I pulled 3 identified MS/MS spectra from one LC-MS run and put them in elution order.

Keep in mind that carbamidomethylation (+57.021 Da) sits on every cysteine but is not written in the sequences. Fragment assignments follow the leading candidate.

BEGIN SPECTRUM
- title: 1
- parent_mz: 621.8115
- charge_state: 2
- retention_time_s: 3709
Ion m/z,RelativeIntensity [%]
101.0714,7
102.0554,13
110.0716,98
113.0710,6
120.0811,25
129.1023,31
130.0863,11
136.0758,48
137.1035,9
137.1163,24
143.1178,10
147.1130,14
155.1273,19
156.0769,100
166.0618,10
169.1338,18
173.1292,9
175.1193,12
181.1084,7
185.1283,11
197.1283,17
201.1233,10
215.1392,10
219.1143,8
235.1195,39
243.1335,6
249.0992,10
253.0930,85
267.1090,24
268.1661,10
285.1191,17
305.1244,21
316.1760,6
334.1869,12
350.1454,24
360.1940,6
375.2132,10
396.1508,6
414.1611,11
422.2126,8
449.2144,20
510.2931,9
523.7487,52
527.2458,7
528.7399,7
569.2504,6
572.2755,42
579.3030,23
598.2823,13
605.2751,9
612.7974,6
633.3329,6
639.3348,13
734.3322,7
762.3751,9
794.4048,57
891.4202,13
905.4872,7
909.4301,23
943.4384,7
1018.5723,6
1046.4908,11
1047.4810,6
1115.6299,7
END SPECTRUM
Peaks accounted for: [(102.0554, "imm. E"), (110.0716, "imm. H"), (156.0769, "y1+"), (169.1338, "a2+"), (185.1283, "AL internal"), (197.1283, "b2+"), (215.1392, "LE-CO internal"), (235.1195, "PH internal"), (243.1335, "LE internal"), (253.0930, "HD internal"), (267.1090, "y2-H2O+"), (268.1661, "PVA internal"), (285.1191, "y2+"), (316.1760, "b3-H2O+"), (334.1869, "b3+"), (350.1454, "PHD internal"), (396.1508, "y3-H2O+"), (414.1611, "y3+"), (449.2144, "b4+"), (510.2931, "PVALE internal"), (523.7487, "y9++"), (527.2458, "y4+"), (572.2755, "y10++"), (598.2823, "y5+"), (639.3348, "PVALEE internal"), (794.4048, "y7+"), (891.4202, "y8-H2O+"), (909.4301, "y8+"), (1046.4908, "y9+")]
Possible identities: {"VPHDPVALEEH": "near certain"}
Matched intensity: 65%
Order taken from the database: P5-V6

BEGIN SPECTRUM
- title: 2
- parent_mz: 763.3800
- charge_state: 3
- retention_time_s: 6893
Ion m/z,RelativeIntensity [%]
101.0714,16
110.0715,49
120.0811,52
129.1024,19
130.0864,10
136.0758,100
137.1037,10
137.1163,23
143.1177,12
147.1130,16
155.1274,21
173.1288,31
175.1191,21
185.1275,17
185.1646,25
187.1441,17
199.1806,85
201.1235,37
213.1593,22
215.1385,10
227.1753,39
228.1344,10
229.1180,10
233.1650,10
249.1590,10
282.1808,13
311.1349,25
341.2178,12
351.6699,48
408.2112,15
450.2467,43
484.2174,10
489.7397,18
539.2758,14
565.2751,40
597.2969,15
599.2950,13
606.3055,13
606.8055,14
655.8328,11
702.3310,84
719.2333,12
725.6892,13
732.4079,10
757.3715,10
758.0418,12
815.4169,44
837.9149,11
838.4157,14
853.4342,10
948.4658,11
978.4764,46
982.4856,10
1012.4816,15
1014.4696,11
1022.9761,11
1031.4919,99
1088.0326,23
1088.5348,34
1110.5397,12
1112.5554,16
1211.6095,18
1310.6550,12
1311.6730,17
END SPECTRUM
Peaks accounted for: [(101.0714, "imm. Q"), (110.0715, "imm. H"), (120.0811, "imm. F"), (136.0758, "imm. Y"), (175.1191, "y1+"), (199.1806, "a2+"), (227.1753, "b2+"), (351.6699, "y5++"), (408.2112, "y6++"), (450.2467, "y3+"), (484.2174, "DRPD internal"), (489.7397, "y7++"), (539.2758, "y8++"), (565.2751, "y4+"), (597.2969, "b6-NH3+"), (606.3055, "b12++"), (606.8055, "b12++ isotope"), (655.8328, "b13++"), (702.3310, "y5+"), (725.6892, "y19+++"), (757.3715, "p-H2O+++"), (815.4169, "y6+"), (837.9149, "y14++"), (838.4157, "y14++ isotope"), (853.4342, "b16-H2O++"), (978.4764, "y7+"), (982.4856, "b9+"), (1022.9761, "y18-NH3++"), (1031.4919, "y18++"), (1088.0326, "y19++"), (1088.5348, "y19++ isotope"), (1211.6095, "b12+"), (1310.6550, "b13+")]
Possible identities: {"ILGNTDRPDASAVYLHDFQR": "very likely"}
Matched intensity: 68%
Order taken from the database: G3-D6, R7-D9, A10-A12, F18-Q19

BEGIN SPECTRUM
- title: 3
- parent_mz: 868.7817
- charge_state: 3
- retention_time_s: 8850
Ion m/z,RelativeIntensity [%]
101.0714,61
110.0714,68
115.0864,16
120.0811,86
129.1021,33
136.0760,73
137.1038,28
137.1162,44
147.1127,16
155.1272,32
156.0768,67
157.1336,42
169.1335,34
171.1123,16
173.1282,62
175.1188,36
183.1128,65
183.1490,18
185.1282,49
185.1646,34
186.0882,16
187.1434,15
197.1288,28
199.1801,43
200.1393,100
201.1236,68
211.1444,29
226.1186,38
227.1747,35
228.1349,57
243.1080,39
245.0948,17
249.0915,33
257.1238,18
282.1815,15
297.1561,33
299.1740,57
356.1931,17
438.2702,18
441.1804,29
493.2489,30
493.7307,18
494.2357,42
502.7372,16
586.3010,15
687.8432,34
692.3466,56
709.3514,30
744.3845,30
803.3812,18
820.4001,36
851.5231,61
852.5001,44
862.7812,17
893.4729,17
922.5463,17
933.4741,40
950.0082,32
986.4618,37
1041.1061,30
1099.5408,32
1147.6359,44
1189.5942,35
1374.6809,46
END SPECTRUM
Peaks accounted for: [(101.0714, "a1+"), (110.0714, "imm. H"), (156.0768, "y1+"), (200.1393, "a2+"), (228.1349, "b2+"), (243.1080, "y2+"), (356.1931, "y3+"), (493.2489, "y4+"), (586.3010, "y10-H2O++"), (687.8432, "y12++"), (692.3466, "y6+"), (744.3845, "y13++"), (803.3812, "y7-NH3+"), (820.4001, "y7+"), (862.7812, "p-H2O+++"), (893.4729, "y16++"), (933.4741, "y8+"), (950.0082, "y17++"), (986.4618, "b9-H2O+"), (1099.5408, "b10-H2O+"), (1189.5942, "y10+"), (1374.6809, "y12+")]
Possible identities: {"QVTM(ox)TELNAIIGQQQLQAQHLSH": "near certain"}
Matched intensity: 38%
Order taken from the database: Q1-V2, T3-E6, N8-I10, G12-Q13, A18-Q19

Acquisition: The sample analysed here came from Homo sapiens. Sample details: material: formalin-fixed paraffin-embedded tumor tissue; clinical group: diffuse large B-cell lymphoma; mixed: patient tumor and super-SILAC cell line standard; extract: tryptic peptides, strong anion exchange fractionation. Which fragmentation method? HCD.